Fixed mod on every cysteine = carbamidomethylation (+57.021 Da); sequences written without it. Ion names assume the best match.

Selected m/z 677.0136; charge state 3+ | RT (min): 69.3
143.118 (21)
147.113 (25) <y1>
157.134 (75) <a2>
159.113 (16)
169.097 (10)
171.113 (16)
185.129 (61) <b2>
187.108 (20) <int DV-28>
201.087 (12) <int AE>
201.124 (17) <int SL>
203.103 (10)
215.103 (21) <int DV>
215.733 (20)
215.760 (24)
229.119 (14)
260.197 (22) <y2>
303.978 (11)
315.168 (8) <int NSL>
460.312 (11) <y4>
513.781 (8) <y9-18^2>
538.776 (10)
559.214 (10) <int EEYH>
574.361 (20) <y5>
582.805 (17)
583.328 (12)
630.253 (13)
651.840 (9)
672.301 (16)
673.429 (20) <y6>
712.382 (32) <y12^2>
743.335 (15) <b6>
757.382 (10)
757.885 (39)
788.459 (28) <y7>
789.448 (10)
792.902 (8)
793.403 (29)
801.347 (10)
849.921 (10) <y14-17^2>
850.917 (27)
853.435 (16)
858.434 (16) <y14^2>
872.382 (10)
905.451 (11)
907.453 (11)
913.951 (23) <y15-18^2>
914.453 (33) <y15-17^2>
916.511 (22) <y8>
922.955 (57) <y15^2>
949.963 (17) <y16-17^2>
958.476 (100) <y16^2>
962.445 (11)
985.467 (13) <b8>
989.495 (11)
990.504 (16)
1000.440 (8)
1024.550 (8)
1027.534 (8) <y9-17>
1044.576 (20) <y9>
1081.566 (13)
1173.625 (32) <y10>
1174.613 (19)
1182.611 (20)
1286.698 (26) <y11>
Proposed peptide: IAEEYHLEQQDVNSLLK (confident, 99%)
PTMs: none
Explained intensity: 61%
Backbone bonds with an ion: 14 of 16
Taxon: Bos taurus
Neutral mass: 2028.019 Da

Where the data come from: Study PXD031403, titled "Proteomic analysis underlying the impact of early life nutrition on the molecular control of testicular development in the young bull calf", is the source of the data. Sample: Bos taurus. The proteins had been digested by trypsin. Peptides were fragmented with HCD and the spectra were recorded on Q Exactive.